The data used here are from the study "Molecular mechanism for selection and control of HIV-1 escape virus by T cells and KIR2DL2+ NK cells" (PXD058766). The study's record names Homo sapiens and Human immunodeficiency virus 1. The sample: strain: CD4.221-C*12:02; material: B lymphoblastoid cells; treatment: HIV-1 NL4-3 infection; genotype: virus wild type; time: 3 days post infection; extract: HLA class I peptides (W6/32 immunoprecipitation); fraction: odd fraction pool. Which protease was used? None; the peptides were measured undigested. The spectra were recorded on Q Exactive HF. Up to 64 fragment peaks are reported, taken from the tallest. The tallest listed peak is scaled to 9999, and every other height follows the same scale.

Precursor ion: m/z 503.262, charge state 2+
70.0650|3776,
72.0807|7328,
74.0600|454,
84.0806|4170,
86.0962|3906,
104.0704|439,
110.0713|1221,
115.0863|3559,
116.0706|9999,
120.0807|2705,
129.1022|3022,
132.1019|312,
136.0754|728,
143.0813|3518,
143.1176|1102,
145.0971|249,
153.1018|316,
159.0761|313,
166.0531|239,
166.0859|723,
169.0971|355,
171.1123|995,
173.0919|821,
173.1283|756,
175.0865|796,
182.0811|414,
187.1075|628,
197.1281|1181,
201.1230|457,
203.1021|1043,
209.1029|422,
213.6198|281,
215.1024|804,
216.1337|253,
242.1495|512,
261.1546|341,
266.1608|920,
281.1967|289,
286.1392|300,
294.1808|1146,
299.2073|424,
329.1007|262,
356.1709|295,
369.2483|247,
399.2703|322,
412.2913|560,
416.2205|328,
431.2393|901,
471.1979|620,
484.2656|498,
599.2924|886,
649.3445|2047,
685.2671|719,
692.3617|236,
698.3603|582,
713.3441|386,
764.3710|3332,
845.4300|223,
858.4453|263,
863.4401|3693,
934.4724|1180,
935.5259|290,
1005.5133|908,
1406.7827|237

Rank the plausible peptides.
AAVDFAHKF, confident, 99%

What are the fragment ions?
{"y1": 166.0859, "y2": 294.1808, "y3": 431.2393, "y5": 649.3445, "y6": 764.3710, "y7": 863.4401, "y8": 934.4724, "b2": 143.0813, "b3": 242.1495, "y4-18": 484.2656, "y7-18": 845.4300, "a2": 115.0863, "precursor": 1005.5133, "int. AVD": 286.1392, "int. FAH": 356.1709, "int. DFAH": 471.1979, "imm(V)": 72.0807, "imm(K-17)": 84.0806, "imm(H)": 110.0713, "imm(F)": 120.0807}

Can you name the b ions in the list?
b2 and b3.

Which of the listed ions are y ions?
y1, y2, y3, y5, y6, y7 and y8.

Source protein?
SH2B adapter protein 2 (SH2B2, O14492, Homo sapiens), residues 34 to 42.